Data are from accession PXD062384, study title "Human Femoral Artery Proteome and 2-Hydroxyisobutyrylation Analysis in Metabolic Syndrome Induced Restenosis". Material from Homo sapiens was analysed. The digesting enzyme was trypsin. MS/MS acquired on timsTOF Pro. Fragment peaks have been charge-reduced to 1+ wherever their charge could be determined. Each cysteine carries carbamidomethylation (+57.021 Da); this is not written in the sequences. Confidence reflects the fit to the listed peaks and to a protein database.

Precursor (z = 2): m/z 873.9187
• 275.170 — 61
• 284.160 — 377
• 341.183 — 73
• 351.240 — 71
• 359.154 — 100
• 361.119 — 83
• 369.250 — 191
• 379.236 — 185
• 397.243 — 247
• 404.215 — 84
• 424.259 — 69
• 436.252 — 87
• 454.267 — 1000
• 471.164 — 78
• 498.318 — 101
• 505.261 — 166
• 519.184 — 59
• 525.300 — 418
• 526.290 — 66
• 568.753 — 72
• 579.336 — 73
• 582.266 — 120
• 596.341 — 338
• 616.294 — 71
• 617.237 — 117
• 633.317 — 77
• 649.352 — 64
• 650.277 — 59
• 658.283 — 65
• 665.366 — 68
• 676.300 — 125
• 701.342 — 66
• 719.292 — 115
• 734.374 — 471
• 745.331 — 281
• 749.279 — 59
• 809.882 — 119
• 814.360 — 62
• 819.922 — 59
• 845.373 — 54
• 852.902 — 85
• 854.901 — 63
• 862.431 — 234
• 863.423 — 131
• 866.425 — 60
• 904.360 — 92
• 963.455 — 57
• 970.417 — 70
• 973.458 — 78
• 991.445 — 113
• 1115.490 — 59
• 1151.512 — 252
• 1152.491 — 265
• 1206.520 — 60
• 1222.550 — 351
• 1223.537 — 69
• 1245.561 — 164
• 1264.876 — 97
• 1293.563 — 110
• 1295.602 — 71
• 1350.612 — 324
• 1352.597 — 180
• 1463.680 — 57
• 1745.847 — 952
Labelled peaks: 275.170: y3; 404.215: y4; 505.261: y5; 633.317: y6; 734.374: y7; 862.431: y8; 1151.512: y10; 1222.550: y11; 1293.563: y12; 1350.612: y13; 1463.680: y14; 284.160: b3; 397.243: b4; 454.267: b5; 525.300: b6; 596.341: b7; 616.294: y6-NH3; 973.458: y9-H2O; 379.236: b4-H2O; 436.252: b5-H2O; 369.250: a4; 359.154: internal-EQT; 361.119: internal-ACE; 519.184: internal-CEQT
First choice: [Delta:H(2)C(2)]-LGSLGAACEQTQTEGAK, probability 90%
PTMs: an acetaldehyde adduct on the N-terminus; Error: -1.5 ppm; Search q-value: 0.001; From protein: Complement component C8 alpha chain (C8A, P07357); Residues: 521-537; Organism: Homo sapiens; Precursor neutral mass: 1745.823 Da